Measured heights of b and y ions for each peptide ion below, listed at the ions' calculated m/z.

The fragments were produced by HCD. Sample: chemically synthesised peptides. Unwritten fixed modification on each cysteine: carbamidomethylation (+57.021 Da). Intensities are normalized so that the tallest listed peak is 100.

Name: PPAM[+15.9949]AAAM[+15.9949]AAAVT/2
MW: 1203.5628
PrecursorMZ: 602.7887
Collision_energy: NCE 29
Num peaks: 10
120.066 18 y1
219.134 36 y2
413.185 7 b4
484.222 4 b5
555.260 7 b6
626.297 21 b7
773.332 46 b8
844.369 71 b9
915.406 39 b10
986.443 100 b11

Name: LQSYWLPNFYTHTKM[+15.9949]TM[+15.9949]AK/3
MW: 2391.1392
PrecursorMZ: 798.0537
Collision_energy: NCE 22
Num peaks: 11
242.150 36 b2
329.182 9 b3
492.245 2 b4
678.325 5 b5
791.409 8 b6
801.376 67 y13++
826.399 3 b13++
857.918 27 y14++
950.958 42 y15++
1032.490 19 y16++
1076.005 100 y17++

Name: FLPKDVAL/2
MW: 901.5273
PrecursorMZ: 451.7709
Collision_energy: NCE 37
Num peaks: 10
132.102 87 y1
203.139 28 y2
261.160 32 b2
321.695 13 y6++
358.213 4 b3
545.329 27 y5
601.334 12 b5
642.382 100 y6
700.403 12 b6
771.440 4 b7

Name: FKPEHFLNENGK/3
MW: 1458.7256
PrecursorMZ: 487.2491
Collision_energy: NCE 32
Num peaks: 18
147.113 10 y1
204.134 23 y2
276.171 19 b2
318.177 19 y3
320.166 7 b5++
393.700 2 b6++
447.220 12 y4
479.741 89 y8++
544.262 16 y9++
561.263 32 y5
592.788 100 y10++
639.325 12 b5
656.836 9 y11++
674.347 35 y6
786.393 2 b6
821.415 38 y7
958.474 17 y8
1087.517 5 y9

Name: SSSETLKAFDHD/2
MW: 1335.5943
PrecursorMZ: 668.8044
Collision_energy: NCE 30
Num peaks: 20
134.045 59 y1
175.071 36 b2
271.104 100 y2
386.131 41 y3
391.146 14 b4
473.735 27 y8++
492.194 14 b5
533.199 27 y4
538.256 27 y9++
581.772 91 y10++
602.286 77 b11++
604.236 86 y5
625.288 50 y11++
732.331 82 y6
804.410 32 b8
845.415 45 y7
946.463 59 y8
1066.505 59 b10
1075.505 18 y9
1162.537 23 y10

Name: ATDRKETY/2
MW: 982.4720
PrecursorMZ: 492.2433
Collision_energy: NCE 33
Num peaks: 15
173.092 29 b2
182.081 100 y1
283.129 82 y2
348.687 24 y5++
351.182 27 b6++
401.706 77 b7++
444.220 24 b4
456.725 59 y7++
540.266 9 y4
572.315 56 b5
696.367 22 y5
701.358 93 b6
802.405 29 b7
811.394 76 y6
912.442 30 y7

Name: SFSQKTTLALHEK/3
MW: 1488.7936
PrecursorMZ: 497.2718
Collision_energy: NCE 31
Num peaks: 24
147.113 10 y1
207.111 100 y3++
235.108 19 b2
263.653 2 y4++
276.155 6 y2
299.171 4 y5++
322.140 2 b3
355.713 3 y6++
413.214 16 y3
447.240 1 b8++
520.809 11 y9++
526.298 15 y4
584.838 2 y10++
597.336 30 y5
628.354 50 y11++
679.341 3 b6
701.888 5 y12++
710.420 11 y6
780.389 5 b7
811.467 11 y7
893.473 1 b8
912.515 17 y8
964.510 2 b9
1040.610 7 y9

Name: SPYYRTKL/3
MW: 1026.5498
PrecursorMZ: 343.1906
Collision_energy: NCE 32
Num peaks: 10
132.102 25 y1
185.092 7 b2
260.197 6 y2
340.708 10 y5++
361.245 6 y3
422.240 28 y6++
470.766 4 y7++
517.346 42 y4
680.409 100 y5
843.472 78 y6

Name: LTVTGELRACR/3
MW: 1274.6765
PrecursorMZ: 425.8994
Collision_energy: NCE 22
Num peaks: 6
215.139 13 b2
338.190 3 y5++
431.222 8 y7++
481.745 34 y8++
531.280 100 y9++
581.803 48 y10++

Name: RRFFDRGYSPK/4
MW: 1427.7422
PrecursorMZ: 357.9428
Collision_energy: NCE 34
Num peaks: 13
147.113 25 y1
157.108 15 b2++
244.166 25 y2
293.496 35 b6+++
304.177 5 b4++
312.503 60 b7+++
331.198 10 y3
361.690 60 b5++
366.858 65 b8+++
395.869 100 b9+++
468.252 5 b7++
549.783 55 b8++
722.373 5 b5